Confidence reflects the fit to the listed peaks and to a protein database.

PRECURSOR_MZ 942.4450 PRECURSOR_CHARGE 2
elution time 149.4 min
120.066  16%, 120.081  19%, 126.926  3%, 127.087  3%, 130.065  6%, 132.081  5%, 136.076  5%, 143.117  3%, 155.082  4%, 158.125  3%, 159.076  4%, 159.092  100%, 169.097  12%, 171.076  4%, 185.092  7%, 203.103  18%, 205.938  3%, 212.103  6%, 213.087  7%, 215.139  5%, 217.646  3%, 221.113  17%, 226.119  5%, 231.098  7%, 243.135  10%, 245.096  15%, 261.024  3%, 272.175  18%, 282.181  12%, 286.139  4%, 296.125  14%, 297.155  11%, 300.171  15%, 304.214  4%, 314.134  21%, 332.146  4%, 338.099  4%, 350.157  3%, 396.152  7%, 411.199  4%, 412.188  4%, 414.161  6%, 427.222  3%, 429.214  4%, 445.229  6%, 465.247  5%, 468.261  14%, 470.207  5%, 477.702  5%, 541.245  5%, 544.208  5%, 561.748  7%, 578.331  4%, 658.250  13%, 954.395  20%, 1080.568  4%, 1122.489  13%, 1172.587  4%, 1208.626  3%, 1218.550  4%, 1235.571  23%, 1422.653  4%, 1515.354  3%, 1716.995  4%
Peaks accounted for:
120.066 → y(1) +T
221.113 → y(2) +T
350.157 → y(3) +E
212.103 → b(2) +NP
414.161 → b(4) +SD
658.250 → b(6) +PM(ox)
954.395 → b(9) +PQA
1122.489 → b(11) +PA
1235.571 → b(12) +L
203.103 → y(2)-H2O
332.146 → y(3)-H2O
445.229 → y(4)-H2O
1208.626 → y(11)-H2O
396.152 → b(4)-H2O
1218.550 → b(12)-NH3
169.097 → int AP
185.092 → int PS
213.087 → int DP
215.139 → int IE-CO
226.119 → int PQ
231.098 → int ET
243.135 → int IE
245.096 → int PM(ox)
272.175 → int LW-CO
282.181 → int PAL
297.155 → int PQA
300.171 → int LW
429.214 → int WIE
465.247 → int PQAPA
468.261 → int PALW
470.207 → int PM(ox)PQ
541.245 → int PM(ox)PQA
544.208 → int PSDPM(ox)
578.331 → int PQAPAL
159.092 → Imm-W
Top candidate: NPSDPM(ox)PQAPALWIETT
Certainty: fair, 65%
Runners-up: NPSDP(ox)MPQAPALWIETT (speculative, 35%)
Measured neutral mass: 1882.875 Da

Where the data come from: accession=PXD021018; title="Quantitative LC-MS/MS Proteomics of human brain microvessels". The sample under study is from Homo sapiens. Recorded for this sample: material: brain microvessels; extract: tryptic peptides (FASP). The proteins were cleaved with trypsin. MS2 spectra: HCD, acquired on Q Exactive HF.